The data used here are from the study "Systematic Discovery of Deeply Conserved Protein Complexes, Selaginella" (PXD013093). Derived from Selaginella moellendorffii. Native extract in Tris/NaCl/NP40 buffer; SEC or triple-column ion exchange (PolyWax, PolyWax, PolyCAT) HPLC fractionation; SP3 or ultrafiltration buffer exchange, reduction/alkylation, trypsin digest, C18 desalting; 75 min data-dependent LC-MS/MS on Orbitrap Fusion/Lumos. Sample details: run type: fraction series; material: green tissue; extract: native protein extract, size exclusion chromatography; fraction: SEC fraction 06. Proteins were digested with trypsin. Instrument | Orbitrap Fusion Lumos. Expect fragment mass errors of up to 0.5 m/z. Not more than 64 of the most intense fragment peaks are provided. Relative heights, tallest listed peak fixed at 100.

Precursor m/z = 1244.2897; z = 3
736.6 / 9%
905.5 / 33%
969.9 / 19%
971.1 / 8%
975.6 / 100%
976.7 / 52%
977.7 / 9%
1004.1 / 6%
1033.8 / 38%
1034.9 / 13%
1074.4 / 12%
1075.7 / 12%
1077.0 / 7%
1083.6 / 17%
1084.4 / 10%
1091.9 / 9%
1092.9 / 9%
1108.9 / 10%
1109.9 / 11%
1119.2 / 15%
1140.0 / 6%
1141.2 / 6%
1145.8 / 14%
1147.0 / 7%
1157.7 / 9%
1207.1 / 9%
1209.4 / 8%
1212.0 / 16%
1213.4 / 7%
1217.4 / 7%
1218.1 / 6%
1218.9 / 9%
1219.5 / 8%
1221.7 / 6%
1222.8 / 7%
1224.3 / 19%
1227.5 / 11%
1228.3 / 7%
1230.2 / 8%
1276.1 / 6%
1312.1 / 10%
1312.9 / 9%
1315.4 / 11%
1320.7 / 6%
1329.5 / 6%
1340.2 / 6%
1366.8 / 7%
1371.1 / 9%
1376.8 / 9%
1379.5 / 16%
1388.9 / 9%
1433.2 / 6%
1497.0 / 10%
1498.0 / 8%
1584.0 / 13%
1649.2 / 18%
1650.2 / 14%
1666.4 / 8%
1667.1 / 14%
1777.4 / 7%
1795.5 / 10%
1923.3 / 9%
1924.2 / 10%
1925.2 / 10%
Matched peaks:
m/z 975.6: y9+
m/z 976.7: y9+ M+1
m/z 1033.8: y19++
m/z 969.9: y18++
m/z 1145.8: y11+
m/z 1584.0: y15+
m/z 1109.9: y21-H2O++
m/z 1924.2: b18+ M+1
m/z 1108.9: b10+
m/z 736.6: b7-H2O+
m/z 1091.9: b10-NH3+
m/z 1923.3: b18+
m/z 1147.0: y11+ M+1
m/z 1366.8: b13+
m/z 1329.5: b25++
Possible peptides:
#1 LSVPVEELLQSGNEAVQEPQPVLEAVPEDSEEAAK, probability 90%
Modified residues: none
Error: +0.0 ppm
Explained intensity: 39%
Order taken from the database: L1-Q10, S11-N13, E14-V16, P19-Q20, P21-E24, P27-K35